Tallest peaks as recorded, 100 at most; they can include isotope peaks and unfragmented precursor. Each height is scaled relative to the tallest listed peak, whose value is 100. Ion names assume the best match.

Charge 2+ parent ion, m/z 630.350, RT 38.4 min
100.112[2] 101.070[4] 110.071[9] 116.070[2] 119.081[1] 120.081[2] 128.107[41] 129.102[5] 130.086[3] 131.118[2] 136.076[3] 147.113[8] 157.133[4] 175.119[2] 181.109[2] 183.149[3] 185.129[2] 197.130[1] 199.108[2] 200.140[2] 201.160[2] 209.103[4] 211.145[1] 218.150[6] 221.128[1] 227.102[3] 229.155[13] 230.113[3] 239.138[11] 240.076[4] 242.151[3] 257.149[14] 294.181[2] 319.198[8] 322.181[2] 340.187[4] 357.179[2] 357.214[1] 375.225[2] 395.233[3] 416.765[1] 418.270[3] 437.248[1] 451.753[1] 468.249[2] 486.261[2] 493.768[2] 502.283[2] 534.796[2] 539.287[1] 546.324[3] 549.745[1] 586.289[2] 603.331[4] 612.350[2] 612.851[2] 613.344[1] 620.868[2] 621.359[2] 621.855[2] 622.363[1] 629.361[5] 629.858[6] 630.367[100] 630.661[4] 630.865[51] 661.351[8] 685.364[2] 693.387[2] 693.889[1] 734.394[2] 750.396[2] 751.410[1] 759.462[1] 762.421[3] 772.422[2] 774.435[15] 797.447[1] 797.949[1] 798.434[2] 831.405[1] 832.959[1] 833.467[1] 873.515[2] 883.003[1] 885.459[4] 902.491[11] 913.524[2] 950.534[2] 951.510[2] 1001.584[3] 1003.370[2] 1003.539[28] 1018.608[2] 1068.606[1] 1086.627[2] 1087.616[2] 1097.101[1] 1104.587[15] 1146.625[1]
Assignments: y1 +K at 147.11 | y2 +A at 218.15 | y3 +T at 319.20 | y4 +V at 418.27 | y5 +Q at 546.32 | y6 +D at 661.35 | y7 +L at 774.44 | y8 +Q at 902.49 | y8^2 at 451.75 | y9 +T at 1003.54 | y10 +T at 1104.59 | b2 +[+42.0106]-IT at 257.15 | b4 +TQ at 486.26 | y1-H2O at 129.10 | y1-NH3 at 130.09 | y2-H2O at 200.14 | y8-NH3 at 885.46 | b2-H2O at 239.14 | b3-H2O at 340.19 | b4-H2O at 468.25 | a1 at 128.11 | a2 at 229.16 | int TQ at 230.11 | int QL at 242.15 | int QLD at 357.18 | imm. Q at 101.07
Candidates, best first:
- [+42.0106]-ITTQLDQVTAK - high
Mods: acetylation on the N-terminus | Calculated mass: 1258.6769 Da | Explained intensity: 42% | Source protein: Early endosome antigen 1 (EEA1, Q15075) | Position in protein: 686-696 | Species: Homo sapiens | Residues the ladder does not order: none

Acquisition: The sample comes from Homo sapiens. The digestion used trypsin. Fragmented by HCD.